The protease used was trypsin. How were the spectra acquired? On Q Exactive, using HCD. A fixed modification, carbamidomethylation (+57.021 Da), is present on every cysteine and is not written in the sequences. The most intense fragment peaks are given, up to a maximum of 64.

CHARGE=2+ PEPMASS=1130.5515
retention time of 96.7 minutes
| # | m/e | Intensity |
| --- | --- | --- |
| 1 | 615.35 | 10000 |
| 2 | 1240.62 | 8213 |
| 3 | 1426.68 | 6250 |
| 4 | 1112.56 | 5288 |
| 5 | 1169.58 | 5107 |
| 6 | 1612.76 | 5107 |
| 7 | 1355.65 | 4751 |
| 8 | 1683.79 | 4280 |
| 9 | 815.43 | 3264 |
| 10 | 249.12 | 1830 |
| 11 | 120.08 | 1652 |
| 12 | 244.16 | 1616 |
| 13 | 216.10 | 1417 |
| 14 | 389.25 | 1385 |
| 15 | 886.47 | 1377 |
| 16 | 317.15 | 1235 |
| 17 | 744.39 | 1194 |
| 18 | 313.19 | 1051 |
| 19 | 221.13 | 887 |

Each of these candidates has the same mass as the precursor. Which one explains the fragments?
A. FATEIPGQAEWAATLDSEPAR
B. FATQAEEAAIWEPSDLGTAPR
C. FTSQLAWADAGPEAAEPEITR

C; FTSQLAWADAGPEAAEPEITR. b and y ions with a match: 0 for A, 0 for B and 13 for C.

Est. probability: 99%
Peak annotations:
* 120.08 = imm F
* 216.10 = internal SQ
* 221.13 = a2
* 249.12 = b2
* 313.19 = internal QLA
* 317.15 = internal TSQ
* 389.25 = y3
* 615.35 = y5
* 744.39 = y6
* 815.43 = y7
* 886.47 = y8
* 1112.56 = y10
* 1169.58 = y11
* 1240.62 = y12
* 1355.65 = y13
* 1426.68 = y14
* 1612.76 = y15
* 1683.79 = y16